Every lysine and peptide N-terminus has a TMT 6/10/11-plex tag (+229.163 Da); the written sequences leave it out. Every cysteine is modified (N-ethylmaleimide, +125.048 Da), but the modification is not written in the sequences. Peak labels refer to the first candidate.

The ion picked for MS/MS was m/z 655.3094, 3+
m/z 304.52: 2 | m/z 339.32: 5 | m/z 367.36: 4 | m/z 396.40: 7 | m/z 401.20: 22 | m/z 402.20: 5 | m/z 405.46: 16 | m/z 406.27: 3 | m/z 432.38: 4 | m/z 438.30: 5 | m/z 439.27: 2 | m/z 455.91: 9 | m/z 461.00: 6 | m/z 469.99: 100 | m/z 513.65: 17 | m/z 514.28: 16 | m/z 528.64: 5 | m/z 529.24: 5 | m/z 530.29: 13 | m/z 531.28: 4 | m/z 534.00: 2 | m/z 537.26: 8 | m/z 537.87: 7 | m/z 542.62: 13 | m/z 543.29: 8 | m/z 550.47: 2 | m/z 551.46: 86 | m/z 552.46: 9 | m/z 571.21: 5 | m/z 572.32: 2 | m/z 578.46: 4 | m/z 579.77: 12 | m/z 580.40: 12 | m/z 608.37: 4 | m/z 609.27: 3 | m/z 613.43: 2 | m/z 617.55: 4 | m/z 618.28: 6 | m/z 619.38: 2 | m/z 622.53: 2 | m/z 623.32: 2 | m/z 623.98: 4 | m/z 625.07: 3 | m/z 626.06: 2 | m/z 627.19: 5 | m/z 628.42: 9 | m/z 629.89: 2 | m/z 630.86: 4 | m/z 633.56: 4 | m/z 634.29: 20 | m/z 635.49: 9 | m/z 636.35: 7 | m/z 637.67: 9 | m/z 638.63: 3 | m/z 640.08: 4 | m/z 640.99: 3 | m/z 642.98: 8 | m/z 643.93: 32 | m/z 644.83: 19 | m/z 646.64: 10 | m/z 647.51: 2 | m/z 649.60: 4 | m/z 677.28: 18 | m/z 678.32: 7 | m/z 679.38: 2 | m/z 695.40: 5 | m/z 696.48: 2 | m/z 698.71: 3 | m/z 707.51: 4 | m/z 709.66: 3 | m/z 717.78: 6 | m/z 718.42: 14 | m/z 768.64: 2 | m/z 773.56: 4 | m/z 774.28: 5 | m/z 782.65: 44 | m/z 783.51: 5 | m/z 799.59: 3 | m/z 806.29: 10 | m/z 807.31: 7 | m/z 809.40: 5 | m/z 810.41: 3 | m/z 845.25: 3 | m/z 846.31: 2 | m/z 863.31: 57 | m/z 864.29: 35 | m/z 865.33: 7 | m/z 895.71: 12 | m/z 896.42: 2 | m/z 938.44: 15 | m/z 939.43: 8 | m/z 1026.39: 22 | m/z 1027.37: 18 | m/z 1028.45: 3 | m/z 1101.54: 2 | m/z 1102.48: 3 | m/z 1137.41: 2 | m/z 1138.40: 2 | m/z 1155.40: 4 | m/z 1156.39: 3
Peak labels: 469.99 [b7^2+] | 551.46 [b8^2+ or b3] | 863.31 [y7] | 782.65 [b12^2+] | 864.29 [y7 M+1] | 1026.39 [y8] | 401.20 [y3] | 677.28 [y5] | 513.65 [y8^2+] | 405.46 [b6^2+] | 938.44 [b7] | 530.29 [y4] | 895.71 [b14^2+] | 579.77 [b9^2+] | 806.29 [y6] | 939.43 [b7 M+1] | 678.32 [y5 M+1] | 807.31 [y6 M+1] | 717.78 [b11^2+] | 695.40 [b5] | 438.30 [b2] | 402.20 [y3 M+1] | 809.40 [b6] | 531.28 [y4 M+1] | 608.37 [b4] | 1155.40 [y9] | 1156.39 [y9 M+1] | 1101.54 [b8] | 696.48 [b5 M+1] | 439.27 [b2 M+1]
Interpretation: HAIGSNEYGEM[+15.9949]EPER, firm
Formula: C79[13C]4H127N22[15N]O30S; Matched intensity: 57%; Bond coverage: 11 of 14; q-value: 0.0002; From protein: [Pyruvate dehydrogenase [acetyl-transferring]]-phosphatase 2, mitochondrial (Pdp2, Q504M2); Residues: 480-494; Organism: Mus musculus; Measured neutral mass: 1962.906 Da; Order not shown by the fragments: H1-A2, I3-G4, P13-E14

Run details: Species sampled: Mus musculus. The protease used was trypsin. Instrument and fragmentation method: LTQ Orbitrap Velos, CID. Fragment masses are of low resolution, good to about 0.5 m/z.